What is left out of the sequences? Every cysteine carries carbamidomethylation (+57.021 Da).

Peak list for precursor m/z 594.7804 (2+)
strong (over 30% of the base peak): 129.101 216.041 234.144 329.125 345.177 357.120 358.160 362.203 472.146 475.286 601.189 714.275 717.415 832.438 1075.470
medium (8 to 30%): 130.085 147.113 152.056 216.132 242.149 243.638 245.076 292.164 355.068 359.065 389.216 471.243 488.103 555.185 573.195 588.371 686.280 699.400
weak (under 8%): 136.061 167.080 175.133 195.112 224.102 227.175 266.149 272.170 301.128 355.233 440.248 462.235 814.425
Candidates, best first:
* IY(+79.97)DEILQSK 99%
Precursor mass error: -1.1 ppm
Bond coverage: 8 of 8
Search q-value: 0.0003
From protein: SLAM family member 5 (CD84, Q9UIB8)
Species: Homo sapiens
Stretches of unproven order: none
Explained peaks: [(601.19, "b4"), (832.44, "y7"), (357.12, "b2"), (1075.47, "y8"), (234.14, "y2"), (475.29, "y4"), (472.15, "b3"), (216.04, "imm. Y(ph)"), (329.13, "a2"), (362.20, "y3"), (345.18, "y3-NH3"), (714.28, "b5"), (358.16, "DEI internal"), (717.42, "y6"), (129.10, "y1-H2O"), (573.20, "a4"), (588.37, "y5"), (488.10, "Y(+79.97)DE internal"), (359.07, "Y(+79.97)D internal"), (147.11, "y1"), (245.08, "DE internal"), (216.13, "y2-H2O"), (686.28, "a5"), (471.24, "DEIL internal"), (130.09, "y1-NH3"), (242.15, "LQ internal"), (699.40, "y6-H2O"), (814.43, "y7-H2O"), (355.23, "ILQ internal"), (227.18, "IL internal")]

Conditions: The biological source of the sample is Homo sapiens. The sample: material: cancer cell line. The proteins had been digested by trypsin. Which instrument? Q Exactive Plus.